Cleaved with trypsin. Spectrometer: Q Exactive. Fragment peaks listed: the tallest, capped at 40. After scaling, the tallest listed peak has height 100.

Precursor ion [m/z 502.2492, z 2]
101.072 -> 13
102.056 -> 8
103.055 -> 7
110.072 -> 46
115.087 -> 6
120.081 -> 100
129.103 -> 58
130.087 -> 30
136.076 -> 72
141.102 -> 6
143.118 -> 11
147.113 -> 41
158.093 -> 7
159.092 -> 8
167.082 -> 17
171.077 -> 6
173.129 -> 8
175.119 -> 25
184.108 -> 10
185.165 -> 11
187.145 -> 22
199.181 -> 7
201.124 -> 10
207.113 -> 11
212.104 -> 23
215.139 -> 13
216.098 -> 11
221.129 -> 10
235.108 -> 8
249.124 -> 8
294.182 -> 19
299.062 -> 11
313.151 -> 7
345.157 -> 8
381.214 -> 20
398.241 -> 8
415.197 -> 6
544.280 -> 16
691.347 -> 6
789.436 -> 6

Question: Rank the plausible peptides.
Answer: PNTFYSFK 99%

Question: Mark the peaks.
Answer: 120.081 = F immonium, 136.076 = Y immonium, 129.103 = y1-H2O, 147.113 = y1, 130.087 = y1-NH3, 212.104 = b2, 381.214 = y3, 294.182 = y2, 544.280 = y4, 216.098 = internal NT, 207.113 = internal SF-CO, 221.129 = internal TF-CO, 184.108 = a2, 249.124 = internal TF, 235.108 = internal SF, 313.151 = b3, 691.347 = y5